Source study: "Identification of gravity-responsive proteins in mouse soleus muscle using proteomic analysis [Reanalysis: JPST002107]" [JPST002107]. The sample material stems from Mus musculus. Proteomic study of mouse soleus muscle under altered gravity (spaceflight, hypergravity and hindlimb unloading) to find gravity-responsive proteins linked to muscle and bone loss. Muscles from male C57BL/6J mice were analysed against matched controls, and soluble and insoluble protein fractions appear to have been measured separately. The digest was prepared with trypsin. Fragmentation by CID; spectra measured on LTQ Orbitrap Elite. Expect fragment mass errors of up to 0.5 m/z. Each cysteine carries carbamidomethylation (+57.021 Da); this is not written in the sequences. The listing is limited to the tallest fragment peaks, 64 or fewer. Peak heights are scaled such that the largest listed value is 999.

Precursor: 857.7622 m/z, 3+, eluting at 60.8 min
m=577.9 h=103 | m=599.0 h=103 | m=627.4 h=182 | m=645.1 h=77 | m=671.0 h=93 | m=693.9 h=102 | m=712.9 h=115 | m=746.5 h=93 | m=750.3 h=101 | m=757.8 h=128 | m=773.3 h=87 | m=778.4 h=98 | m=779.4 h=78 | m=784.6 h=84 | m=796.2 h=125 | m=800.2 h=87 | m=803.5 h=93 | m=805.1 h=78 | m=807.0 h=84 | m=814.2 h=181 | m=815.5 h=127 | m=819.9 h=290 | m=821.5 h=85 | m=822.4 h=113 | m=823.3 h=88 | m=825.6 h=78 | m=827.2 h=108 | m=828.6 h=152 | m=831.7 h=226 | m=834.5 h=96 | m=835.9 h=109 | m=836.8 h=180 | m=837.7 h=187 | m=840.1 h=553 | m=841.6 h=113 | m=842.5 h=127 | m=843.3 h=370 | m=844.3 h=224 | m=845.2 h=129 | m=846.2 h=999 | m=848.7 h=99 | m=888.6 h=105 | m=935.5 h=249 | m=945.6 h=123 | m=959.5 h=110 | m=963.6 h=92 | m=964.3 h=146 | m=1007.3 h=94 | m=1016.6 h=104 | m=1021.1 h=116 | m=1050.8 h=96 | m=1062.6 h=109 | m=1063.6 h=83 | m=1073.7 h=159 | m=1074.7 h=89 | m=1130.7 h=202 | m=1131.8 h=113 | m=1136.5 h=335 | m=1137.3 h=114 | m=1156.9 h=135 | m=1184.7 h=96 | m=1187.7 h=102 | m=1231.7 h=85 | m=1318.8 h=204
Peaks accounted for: none
Interpretation: unknown